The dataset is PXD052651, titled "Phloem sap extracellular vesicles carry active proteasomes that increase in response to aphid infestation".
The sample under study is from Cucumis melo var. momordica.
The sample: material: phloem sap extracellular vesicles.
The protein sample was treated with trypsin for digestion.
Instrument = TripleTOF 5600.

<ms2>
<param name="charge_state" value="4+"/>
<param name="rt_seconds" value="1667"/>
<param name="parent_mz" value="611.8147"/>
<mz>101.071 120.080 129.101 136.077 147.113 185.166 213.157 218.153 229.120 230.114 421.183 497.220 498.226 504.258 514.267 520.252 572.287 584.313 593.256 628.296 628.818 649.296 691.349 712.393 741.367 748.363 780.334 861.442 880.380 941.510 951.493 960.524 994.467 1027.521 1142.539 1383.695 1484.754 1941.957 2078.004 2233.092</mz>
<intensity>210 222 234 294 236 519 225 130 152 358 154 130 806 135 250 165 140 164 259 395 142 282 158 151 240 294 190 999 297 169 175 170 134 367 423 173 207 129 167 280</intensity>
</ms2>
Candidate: IVGPHEVEVTQLDGTKIC[Carbamidomethyl]YSAK
Chance of being right: 90%
Not ruled out: none
Modified residues: carbamidomethylation on C18
Chemical formula: C107H174N28O35S
Precursor mass error: -4.9 ppm
Matched intensity: 53%
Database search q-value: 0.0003
Source protein: Glutathione reductase (E5676_scaffold434G002600, A0A5A7U178)
Organism: Cucumis melo
Residues the ladder does not order: I1-V2, G3-P4, H5-E8, Q11-L12, G14-K16, I17-S20
Peak annotations: 101.071: Q immonium | 129.101: y1-H2O+ | 136.077: Y immonium | 147.113: y1+ | 185.166: a2+ | 213.157: b2+ | 218.153: y2+ | 229.120: int(EV) | 230.114: int(TQ) | 421.183: int(GPHE) | 514.267: y9++ | 741.367: y6+ | 861.442: b8+ | 960.524: b9+ | 1027.521: y9+ | 1142.539: y10+ | 1383.695: y12+ | 1484.754: y13+ | 2078.004: y18+